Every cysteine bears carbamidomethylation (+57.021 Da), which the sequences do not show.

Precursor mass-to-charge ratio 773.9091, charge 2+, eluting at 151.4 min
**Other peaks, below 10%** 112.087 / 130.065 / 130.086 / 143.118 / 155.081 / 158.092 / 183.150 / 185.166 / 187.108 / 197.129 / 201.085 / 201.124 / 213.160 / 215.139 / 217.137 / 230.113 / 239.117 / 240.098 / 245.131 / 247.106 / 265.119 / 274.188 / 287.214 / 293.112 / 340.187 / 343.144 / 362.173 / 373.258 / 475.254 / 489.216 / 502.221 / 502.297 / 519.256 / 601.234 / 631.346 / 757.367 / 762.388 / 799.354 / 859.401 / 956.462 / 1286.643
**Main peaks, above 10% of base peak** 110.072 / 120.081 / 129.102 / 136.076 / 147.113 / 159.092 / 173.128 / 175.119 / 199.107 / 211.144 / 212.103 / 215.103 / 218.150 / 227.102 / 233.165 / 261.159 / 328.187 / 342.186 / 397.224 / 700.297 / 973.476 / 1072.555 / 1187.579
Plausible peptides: {"FLVDVPNMEEVVR": 0.99}
Chemical formula: C69H111N17O21S
Calculated monoisotopic mass: 1545.7861 Da
Precursor mass error: +11.3 ppm
Bond coverage: 10 of 12
Precursor neutral mass: 1545.804 Da
Order taken from the database: F1-L2, P6-N7
Matched peaks: 112.09 = Imm-R-NH3; 120.08 = Imm-F; 158.09 = y1-NH3+; 175.12 = y1+; 185.17 = int(LV-CO); 187.11 = int(VD-CO); 197.13 = int(VP); 212.10 = int(PN); 213.16 = int(LV); 215.10 = int(VD); 233.17 = a2+; 261.16 = b2+; 274.19 = y2+; 328.19 = int(LVD); 343.14 = int(PNM); 373.26 = y3+; 475.25 = b4+; 502.30 = y4+; 631.35 = y5+; 700.30 = int(PNMEEV); 762.39 = y6+; 859.40 = y7-NH3+; 956.46 = y8-NH3+; 973.48 = y8+; 1072.56 = y9+; 1187.58 = y10+; 1286.64 = y11+

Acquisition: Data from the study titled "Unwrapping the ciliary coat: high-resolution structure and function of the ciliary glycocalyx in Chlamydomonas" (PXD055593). The sample is from Chlamydomonas reinhardtii. Sample conditions: strain: M32; genotype: wild type; material: isolated cilia. Enzyme used for proteolysis: trypsin. Recorded with HCD fragmentation (instrument: Q Exactive HF).